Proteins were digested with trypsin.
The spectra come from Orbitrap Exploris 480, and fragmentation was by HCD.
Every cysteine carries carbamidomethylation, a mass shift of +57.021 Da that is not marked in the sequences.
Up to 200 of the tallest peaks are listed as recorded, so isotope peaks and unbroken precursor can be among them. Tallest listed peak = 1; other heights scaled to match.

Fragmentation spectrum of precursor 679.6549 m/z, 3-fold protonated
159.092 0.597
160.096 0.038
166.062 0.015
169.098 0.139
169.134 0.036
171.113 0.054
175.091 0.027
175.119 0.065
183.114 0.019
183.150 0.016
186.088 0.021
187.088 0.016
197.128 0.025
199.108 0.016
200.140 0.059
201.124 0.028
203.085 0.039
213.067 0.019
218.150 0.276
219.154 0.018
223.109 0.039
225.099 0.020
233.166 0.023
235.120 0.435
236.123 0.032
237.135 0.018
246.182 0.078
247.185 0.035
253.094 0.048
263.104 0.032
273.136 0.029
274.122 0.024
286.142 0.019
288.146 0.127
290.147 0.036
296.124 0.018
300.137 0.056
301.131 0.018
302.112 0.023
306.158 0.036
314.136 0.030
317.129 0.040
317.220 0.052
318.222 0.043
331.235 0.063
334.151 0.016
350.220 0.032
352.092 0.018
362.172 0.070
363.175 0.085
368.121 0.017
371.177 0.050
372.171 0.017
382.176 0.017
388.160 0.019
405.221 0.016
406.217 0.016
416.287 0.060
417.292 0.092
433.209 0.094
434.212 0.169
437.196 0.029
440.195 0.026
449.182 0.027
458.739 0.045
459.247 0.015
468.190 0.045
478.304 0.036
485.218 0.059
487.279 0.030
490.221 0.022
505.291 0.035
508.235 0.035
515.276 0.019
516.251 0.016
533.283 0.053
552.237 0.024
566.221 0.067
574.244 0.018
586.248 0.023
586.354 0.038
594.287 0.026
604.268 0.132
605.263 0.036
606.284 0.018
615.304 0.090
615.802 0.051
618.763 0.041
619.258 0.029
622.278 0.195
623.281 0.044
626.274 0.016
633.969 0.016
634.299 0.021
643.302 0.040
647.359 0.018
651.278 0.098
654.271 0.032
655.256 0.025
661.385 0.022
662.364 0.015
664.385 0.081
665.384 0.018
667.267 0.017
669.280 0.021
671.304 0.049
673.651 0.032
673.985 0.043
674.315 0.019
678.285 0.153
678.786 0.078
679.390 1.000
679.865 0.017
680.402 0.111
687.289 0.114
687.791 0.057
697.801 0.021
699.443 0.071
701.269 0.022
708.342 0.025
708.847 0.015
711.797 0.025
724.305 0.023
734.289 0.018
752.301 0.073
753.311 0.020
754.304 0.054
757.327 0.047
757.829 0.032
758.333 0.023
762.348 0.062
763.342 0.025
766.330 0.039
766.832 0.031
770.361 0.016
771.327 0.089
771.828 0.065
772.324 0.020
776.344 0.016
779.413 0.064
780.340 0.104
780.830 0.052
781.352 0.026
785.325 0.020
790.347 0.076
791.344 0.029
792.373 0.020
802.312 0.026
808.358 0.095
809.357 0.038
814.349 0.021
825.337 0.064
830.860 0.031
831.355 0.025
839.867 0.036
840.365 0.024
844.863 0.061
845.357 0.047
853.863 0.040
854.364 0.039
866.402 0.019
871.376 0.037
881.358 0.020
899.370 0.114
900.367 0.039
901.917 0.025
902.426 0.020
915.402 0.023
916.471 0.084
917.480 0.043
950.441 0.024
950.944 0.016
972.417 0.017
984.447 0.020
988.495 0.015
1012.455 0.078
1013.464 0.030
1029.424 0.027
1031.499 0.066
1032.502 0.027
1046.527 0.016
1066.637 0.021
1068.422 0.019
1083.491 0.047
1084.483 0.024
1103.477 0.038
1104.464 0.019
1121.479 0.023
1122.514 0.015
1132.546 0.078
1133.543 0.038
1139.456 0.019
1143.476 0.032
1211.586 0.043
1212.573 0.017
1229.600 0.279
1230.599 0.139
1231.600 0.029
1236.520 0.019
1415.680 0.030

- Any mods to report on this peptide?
  No, nothing to report.

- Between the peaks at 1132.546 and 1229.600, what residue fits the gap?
  The gap amounts to 97.054; the matching residue is proline (P) at residue mass 97.053.

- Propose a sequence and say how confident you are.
  HPAMANWPTDHDWFIAK [99%]

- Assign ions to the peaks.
  218.15 -> y2, 331.24 -> y3, 478.30 -> y4, 664.39 -> y5, 779.41 -> y6, 916.47 -> y7, 458.74 -> y7++, 1031.50 -> y8, 516.25 -> y8++, 1132.55 -> y9, 1229.60 -> y10, 615.30 -> y10++, 1415.68 -> y11, 708.34 -> y11++, 866.40 -> y14++, 901.92 -> y15++, 950.44 -> y16++, 633.97 -> y16+++, 235.12 -> b2, 306.16 -> b3, 437.20 -> b4, 508.24 -> b5, 622.28 -> b6, 808.36 -> b7, 1121.48 -> b10, 687.29 -> b12++, 853.86 -> b14++, 200.14 -> y2-H2O, 201.12 -> y2-NH3, 647.36 -> y5-NH3, 1211.59 -> y10-H2O, 1212.57 -> y10-NH3, 792.37 -> y13-NH3++, 288.15 -> b3-H2O, 490.22 -> b5-H2O, 604.27 -> b6-H2O, 790.35 -> b7-H2O, 1103.48 -> b10-H2O, 1104.46 -> b10-NH3, 552.24 -> b10-H2O++, 771.33 -> b13-H2O++, 844.86 -> b14-H2O++, 594.29 -> a6, 673.65 -> precursor-H2O+++, 673.99 -> precursor-NH3+++, 169.10 -> internal PA, 171.11 -> internal PT-CO, 175.09 -> internal AM-CO, 186.09 -> internal AN, 199.11 -> internal PT, 203.09 -> internal AM, 225.10 -> internal DH-CO, 253.09 -> internal DH, 273.14 -> internal NW-CO, 274.12 -> internal AMA, 296.12 -> internal PTD-H2O, 300.14 -> internal PAM, 301.13 -> internal NW, 314.14 -> internal PTD, 317.13 -> internal MAN, 368.12 -> internal DHD, 371.18 -> internal PAMA, 449.18 -> internal DWF, 485.22 -> internal PAMAN, 566.22 -> internal PTDHD, 752.30 -> internal PTDHDW, 159.09 -> imm. W, 160.10 -> imm. W isotope, 219.15 -> y2 isotope, 236.12 -> b2 isotope, 615.80 -> y10++ isotope, 623.28 -> b6 isotope, 634.30 -> y16+++ isotope, 665.38 -> y5 isotope, 674.32 -> precursor-NH3+++ isotope, 687.79 -> b12++ isotope, 708.85 -> y11++ isotope, 753.31 -> internal PTDHDW isotope, 771.83 -> b13-H2O++ isotope, 772.32 -> b13-H2O++ 2nd isotope, 791.34 -> b7-H2O isotope, 809.36 -> b7 isotope, 854.36 -> b14++ isotope, 902.43 -> y15++ isotope, 917.48 -> y7 isotope, 950.94 -> y16++ isotope, 1032.50 -> y8 isotope, 1133.54 -> y9 isotope, 1230.60 -> y10 isotope, 1231.60 -> y10 2nd isotope